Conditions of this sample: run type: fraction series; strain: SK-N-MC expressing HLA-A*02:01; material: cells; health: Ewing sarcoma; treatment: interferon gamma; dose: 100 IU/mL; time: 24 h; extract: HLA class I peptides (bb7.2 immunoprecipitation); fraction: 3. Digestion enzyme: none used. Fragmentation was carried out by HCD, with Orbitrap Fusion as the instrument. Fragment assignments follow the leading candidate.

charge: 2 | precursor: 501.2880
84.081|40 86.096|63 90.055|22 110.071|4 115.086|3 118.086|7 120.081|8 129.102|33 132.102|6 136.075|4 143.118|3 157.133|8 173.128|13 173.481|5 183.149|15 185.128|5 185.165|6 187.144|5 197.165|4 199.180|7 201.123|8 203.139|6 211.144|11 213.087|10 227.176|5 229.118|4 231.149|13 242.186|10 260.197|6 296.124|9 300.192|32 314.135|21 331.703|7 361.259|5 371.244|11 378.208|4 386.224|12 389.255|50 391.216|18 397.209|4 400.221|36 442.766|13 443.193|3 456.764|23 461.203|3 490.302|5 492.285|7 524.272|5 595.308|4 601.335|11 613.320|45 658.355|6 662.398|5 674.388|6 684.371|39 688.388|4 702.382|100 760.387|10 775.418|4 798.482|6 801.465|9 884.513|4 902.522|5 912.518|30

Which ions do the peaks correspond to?
90.055 y1; 203.139 y2; 300.192 y3; 613.320 y6; 760.387 y7; 242.186 b2; 389.255 b3; 601.335 b5; 702.382 b6; 400.221 b7²⁺; 912.518 b8; 456.764 b8²⁺; 185.128 y2-H2O; 595.308 y6-H2O; 371.244 b3-H2O; 684.371 b6-H2O; 391.216 b7-H2O²⁺; 361.259 a3; 674.388 a6; 492.285 precursor-H2O²⁺; 183.149 internal-PL-CO; 211.144 internal-PL; 213.087 internal-PD; 296.124 internal-PDT-H2O; 314.135 internal-PDT; 461.203 internal-FPDT; 524.272 internal-PDTPL; 84.081 imm K-NH3; 86.096 imm L/I; 120.081 imm F

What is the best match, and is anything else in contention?
KLFPDTPLA (confidence 0.99)

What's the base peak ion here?
m/z 702.382 represents b6, namely the first 6 residues (KLFPDT), charge 1+.

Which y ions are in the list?
y1, y2, y3, y6 and y7.

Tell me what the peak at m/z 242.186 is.
m/z 242.186 is identified as b2, representing the first 2 residues (KL), charge 1+.